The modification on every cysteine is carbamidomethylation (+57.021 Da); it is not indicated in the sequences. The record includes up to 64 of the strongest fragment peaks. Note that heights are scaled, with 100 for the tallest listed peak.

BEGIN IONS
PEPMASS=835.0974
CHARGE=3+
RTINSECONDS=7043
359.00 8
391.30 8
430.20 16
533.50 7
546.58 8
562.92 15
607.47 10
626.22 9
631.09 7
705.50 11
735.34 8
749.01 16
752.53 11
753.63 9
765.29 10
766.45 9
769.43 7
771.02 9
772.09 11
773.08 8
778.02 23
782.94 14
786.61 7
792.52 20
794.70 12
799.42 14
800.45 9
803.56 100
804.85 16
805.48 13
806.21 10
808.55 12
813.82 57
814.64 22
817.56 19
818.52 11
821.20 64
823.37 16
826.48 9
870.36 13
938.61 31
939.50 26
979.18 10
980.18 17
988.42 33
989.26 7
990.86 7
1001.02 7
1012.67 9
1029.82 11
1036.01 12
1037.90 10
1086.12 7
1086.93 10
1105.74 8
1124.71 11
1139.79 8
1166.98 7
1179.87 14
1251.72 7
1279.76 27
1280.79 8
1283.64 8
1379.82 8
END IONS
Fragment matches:
b3 359.00
b4 430.20
y10(2+) 562.92
y17(3+) or b12(2+) 626.22
y13(2+) 705.50
y14(2+) 749.01
b7 765.29
y22(3+) 778.02
y7-17 799.42
y7-17 isotope 800.45
y15(2+) 805.48
y16(2+) 870.36
y17(2+) 938.61
b18(2+) or y18-18(2+) 979.18
y18(2+) 988.42
y19(2+) 1037.90
b21-18(2+) 1105.74
y10 1124.71
b13 1379.82
Match: [Carbamyl]-EEGAVVHELSGVEPNPRLATVEK (strong, 85%)
Modified residues: carbamylation on the N-terminus
Elemental formula: C107H175N31O38
Calculated monoisotopic mass: 2502.2714 Da
Matched intensity: 28%
Bonds covered: 10 of 22
Organism: Bacillus subtilis
Observed mass: 2502.270 Da
Order taken from the database: E2-G3, G11-E13, P14-K23

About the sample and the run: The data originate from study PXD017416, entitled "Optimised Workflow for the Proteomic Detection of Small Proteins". Biological source: Bacillus subtilis subsp. subtilis str. 168. Sample conditions: strain: 168 trp+; material: cells; extract: Lys-C digest; method: LTQ Orbitrap Elite, CID. The peptide ions were fragmented by CID. Expect fragment mass errors of up to 0.5 m/z.